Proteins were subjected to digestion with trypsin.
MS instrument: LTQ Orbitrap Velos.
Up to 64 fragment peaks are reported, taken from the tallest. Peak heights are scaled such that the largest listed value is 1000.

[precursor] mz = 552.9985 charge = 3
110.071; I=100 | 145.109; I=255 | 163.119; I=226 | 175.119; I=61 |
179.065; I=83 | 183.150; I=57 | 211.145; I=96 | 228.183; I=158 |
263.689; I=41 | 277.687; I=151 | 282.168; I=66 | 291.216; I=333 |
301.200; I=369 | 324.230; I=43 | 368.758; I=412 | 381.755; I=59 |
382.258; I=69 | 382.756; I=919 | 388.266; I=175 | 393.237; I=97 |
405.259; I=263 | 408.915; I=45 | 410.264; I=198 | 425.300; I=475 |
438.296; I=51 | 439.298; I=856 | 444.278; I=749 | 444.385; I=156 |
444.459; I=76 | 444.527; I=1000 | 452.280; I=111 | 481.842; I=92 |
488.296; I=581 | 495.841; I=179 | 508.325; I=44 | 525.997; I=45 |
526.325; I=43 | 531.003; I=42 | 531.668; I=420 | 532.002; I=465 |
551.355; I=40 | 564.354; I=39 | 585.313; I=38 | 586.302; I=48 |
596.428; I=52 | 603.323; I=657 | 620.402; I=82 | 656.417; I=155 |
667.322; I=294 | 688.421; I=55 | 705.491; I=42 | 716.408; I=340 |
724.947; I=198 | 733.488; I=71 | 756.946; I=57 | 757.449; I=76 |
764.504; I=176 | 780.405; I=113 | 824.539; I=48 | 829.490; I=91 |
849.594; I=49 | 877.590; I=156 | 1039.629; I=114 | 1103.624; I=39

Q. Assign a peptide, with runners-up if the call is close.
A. [iTRAQ4plex]-HK[iTRAQ4plex]PLLIDM[Oxidation]NK[iTRAQ4plex], probability 99%

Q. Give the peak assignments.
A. 291.216 is y1 +K[iTRAQ4plex]; 405.259 is y2 +N; 667.322 is y4 +DM[Oxidation]; 780.405 is y5 +I; 1103.624 is y8 +PLL; 688.421 is y9^2+ +K[iTRAQ4plex]; 282.168 is b1 +[iTRAQ4plex]-H; 277.687 is b2^2+ +K[iTRAQ4plex]; 764.504 is b4 +PL; 382.756 is b4^2+; 877.590 is b5 +L; 439.298 is b5^2+; 495.841 is b6^2+ +I; 488.296 is y3-64; 603.323 is y4-64; 716.408 is y5-64; 829.490 is y6-64; 1039.629 is y8-64; 656.417 is y9-64^2+; 849.594 is a5; 531.668 is precursor-64^3+; 324.230 is internal PLL; 596.428 is internal K[iTRAQ4plex]PLL; 110.071 is immonium H; 145.109 is cleaved tag; 532.002 is precursor-64^3+ isotope

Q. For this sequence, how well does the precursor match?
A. The error is -1.3 ppm, given a calculated m/z of 552.9992.

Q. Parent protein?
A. Plectin (PLEC, Q15149), residues 337 to 346.

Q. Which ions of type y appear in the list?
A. y1, y2, y4, y5, y8 and y9.

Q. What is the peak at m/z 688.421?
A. The ion at m/z 688.421 is y9^2+, corresponding to the last 9 residues (KPLLIDMNK), charge 2+.